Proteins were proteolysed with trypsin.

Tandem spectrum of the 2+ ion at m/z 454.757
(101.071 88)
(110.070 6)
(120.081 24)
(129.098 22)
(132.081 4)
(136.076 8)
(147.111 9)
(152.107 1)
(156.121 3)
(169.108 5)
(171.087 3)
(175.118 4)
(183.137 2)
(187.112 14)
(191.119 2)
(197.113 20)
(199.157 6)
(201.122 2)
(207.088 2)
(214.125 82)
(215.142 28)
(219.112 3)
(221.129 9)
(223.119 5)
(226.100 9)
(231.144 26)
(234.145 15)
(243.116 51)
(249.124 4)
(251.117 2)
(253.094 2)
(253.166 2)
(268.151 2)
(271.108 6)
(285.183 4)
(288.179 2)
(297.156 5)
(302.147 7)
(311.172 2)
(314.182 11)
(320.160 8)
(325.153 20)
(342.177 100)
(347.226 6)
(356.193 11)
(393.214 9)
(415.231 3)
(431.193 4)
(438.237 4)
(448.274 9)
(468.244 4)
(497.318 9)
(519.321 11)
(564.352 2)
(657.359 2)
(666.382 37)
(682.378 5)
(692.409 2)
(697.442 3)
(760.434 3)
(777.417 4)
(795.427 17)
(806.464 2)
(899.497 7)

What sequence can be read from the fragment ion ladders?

With a charge of 2+, the precursor at m/z 454.757 amounts to 907.499 Da as a neutral molecule.

y series, C-terminal end first, starting from the mass of water plus a proton (19.018):
y1 147.111: +128.093 = K
y2 234.145: +87.034 = S
y3 347.226: +113.081 = L/I
y4 448.274: +101.048 = T
y5 519.321: +71.047 = A
y6 666.382: +147.061 = F
y7 795.427: +129.045 = E
Interval from the last y ion to the full peptide (MH+): 113.08 = L/I

LEFATISK, calculated mass 907.501 Da, is the peptide that was matched. Caveat: nothing in these steps tells L from I.

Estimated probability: 99%
Fragment ions:
F immonium: 120.081
y(1): 147.111
a(2): 215.142
y(2): 234.145
internal-FAT-H2O: 302.147
internal-FAT: 320.160
y(3): 347.226
y(4): 448.274
y(5): 519.321
b(6)-H2O: 657.359
y(6): 666.382
y(7)-H2O: 777.417
y(7): 795.427